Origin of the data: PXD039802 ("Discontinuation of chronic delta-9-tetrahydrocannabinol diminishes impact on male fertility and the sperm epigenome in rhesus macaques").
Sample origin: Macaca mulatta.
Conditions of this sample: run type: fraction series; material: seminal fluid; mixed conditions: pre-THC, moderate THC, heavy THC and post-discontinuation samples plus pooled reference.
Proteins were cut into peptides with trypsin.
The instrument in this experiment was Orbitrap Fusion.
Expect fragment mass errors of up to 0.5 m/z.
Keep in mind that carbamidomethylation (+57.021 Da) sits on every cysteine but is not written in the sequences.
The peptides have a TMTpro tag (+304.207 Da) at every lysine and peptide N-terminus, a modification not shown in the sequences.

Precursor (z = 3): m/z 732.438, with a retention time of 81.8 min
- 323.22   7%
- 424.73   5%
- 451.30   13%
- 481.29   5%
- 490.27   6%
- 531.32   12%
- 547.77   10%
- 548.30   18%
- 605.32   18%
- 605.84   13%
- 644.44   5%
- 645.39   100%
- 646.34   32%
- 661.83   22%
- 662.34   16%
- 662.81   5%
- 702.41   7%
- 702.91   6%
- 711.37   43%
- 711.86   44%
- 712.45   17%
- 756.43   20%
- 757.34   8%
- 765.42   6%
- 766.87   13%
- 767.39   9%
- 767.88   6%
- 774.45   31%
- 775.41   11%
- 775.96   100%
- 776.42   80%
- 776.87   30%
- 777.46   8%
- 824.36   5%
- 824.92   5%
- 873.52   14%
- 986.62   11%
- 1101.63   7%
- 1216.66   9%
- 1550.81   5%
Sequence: LIPHTIN(deam)DLVEPPK (confidence 0.99)
PTMs: deamidation on N7 | Chemical formula: C89[13C]14H169N19[15N]4O28 | Intensity explained: 64% | Cleavages seen: 9 of 13 | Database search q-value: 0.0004 | Measured neutral mass: 2194.292 Da
Assigned peaks:
  323.22 y3^2
  451.30 y1
  490.27 b6^2
  531.32 b2
  547.77 b7^2
  605.32 b8^2
  645.39 y3
  646.34 y3+i
  661.83 b9^2
  702.41 b10-H2O^2
  711.86 b10^2
  756.43 y4-H2O
  757.34 y4-H2O+i
  765.42 b4
  766.87 b11-H2O^2
  774.45 y4
  775.41 y4+i
  775.96 b11^2
  873.52 y5
  986.62 y6
  1101.63 y7
  1216.66 y8